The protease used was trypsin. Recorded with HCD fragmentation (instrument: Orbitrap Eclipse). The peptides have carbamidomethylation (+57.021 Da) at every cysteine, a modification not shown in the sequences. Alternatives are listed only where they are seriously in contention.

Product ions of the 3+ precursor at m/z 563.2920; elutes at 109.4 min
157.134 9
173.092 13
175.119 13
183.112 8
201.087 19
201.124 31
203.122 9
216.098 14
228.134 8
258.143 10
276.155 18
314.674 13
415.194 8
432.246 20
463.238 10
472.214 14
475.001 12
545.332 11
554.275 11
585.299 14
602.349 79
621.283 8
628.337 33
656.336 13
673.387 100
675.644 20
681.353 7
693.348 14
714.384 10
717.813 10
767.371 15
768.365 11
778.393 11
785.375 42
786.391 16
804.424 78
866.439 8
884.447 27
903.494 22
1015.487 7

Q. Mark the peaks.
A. [(173.09, "int(AE-CO)"), (201.09, "int(AE)"), (216.10, "b3"), (228.13, "int(GLG)"), (258.14, "y2-H2O"), (276.16, "y2"), (415.19, "b5"), (432.25, "y4"), (472.21, "b6"), (545.33, "y5"), (585.30, "b7"), (602.35, "y6"), (628.34, "y13-H2O++"), (656.34, "b8"), (673.39, "y7"), (767.37, "b9-H2O"), (785.38, "b9"), (804.42, "y8"), (866.44, "b10-H2O"), (884.45, "b10"), (903.49, "y9"), (1015.49, "b11")]

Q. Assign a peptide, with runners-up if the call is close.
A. {"SGAAQGLAEVMAGLGVEK": "99%"}

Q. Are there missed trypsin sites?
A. None present.